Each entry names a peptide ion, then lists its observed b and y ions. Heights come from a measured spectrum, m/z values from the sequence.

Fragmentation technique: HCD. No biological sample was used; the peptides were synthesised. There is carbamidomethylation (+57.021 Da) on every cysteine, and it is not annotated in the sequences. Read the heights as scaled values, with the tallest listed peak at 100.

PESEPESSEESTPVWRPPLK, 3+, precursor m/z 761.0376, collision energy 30
147.113	22	y1+
227.103	50	b2+
314.135	25	b3+
443.177	32	b4+
454.302	22	y4+
496.806	60	y8++
547.329	9	y9++
610.404	14	y5+
669.273	10	b6+
796.483	36	y6+
843.337	8	b8+
895.551	9	y7+
919.968	52	y16++
972.379	11	b9+
992.604	100	y8+
1028.005	24	y18++
1093.652	9	y9+
1180.684	7	y10+

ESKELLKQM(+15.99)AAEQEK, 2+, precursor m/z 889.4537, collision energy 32
276.155	30	y2+
345.177	19	b3+
404.214	50	y3+
474.219	100	b4+
533.257	57	y4+
587.304	70	b5+
604.294	46	y5+
675.331	69	y6+
700.388	44	b6+
717.369	27	y12++
781.416	49	y13++
816.401	45	b14++
822.366	38	y7+
824.932	37	y14++
828.483	47	b7+
950.425	56	y8+
956.541	23	b8+
1078.520	93	y9+
1191.604	75	y10+
1304.688	49	y11+
1374.693	23	b12+
1433.730	22	y12+

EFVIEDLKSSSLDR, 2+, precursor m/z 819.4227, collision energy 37
175.119	43	y1+
277.118	100	b2+
290.146	4	y2+
376.187	28	b3+
396.714	3	y7++
403.230	2	y3+
453.256	3	y8++
489.271	3	b4+
490.262	5	y4+
510.770	4	y9++
575.291	5	y10++
577.294	11	y5+
618.311	3	b11++
618.313	3	b5+
631.833	8	y11++
664.326	45	y6+
681.367	4	y12++
792.421	36	y7+
905.505	39	y8+
1020.532	38	y9+
1149.575	54	y10+
1262.659	36	y11+
1361.727	12	y12+